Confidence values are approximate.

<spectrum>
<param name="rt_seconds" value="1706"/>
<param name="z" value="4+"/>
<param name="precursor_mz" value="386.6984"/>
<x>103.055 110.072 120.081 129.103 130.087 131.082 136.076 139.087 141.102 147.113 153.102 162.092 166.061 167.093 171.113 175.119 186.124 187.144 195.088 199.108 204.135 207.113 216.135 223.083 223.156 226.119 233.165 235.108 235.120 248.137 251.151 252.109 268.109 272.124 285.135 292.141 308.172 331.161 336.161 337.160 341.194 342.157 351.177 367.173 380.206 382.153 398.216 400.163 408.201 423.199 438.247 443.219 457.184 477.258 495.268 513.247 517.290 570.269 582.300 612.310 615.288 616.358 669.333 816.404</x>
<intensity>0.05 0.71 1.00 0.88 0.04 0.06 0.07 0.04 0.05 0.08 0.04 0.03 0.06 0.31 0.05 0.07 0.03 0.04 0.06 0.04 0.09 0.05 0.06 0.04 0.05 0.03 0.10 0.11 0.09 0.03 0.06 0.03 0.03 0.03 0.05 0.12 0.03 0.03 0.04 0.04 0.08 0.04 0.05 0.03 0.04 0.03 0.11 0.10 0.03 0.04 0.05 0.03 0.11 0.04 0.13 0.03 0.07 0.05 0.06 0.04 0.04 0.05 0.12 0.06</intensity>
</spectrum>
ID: SKDFHLFSSPH[Carbamidomethyl]GK, probability 75%
Interpreted peaks: 110.072 imm H | 120.081 imm F | 129.103 y1-H2O | 130.087 y1-NH3 | 147.113 y1 | 186.124 y2-H2O | 199.108 b2-NH3 | 204.135 y2 | 207.113 int(FS-CO) | 216.135 b2 | 223.156 int(HL-CO) | 235.108 int(FS) | 248.137 y4 2+ | 251.151 int(HL) | 252.109 int(H[Carbamidomethyl]G) | 272.124 int(SSP) | 285.135 int(FH) | 292.141 int(PH[Carbamidomethyl]) | 331.161 b3 | 380.206 y3-H2O | 398.216 y3 | 400.163 int(DFH) | 477.258 y4-H2O | 495.268 y4 | 513.247 int(DFHL) | 582.300 y5 | 615.288 b5 | 669.333 y6 | 816.404 y7

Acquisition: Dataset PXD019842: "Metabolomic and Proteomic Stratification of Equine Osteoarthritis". Organism(s): Equus caballus. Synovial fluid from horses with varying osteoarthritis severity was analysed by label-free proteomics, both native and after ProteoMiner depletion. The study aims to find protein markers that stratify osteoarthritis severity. Sample details: material: synovial fluid; extract: native (no depletion). Digestion protease: trypsin. Mass spectrometer: Q Exactive.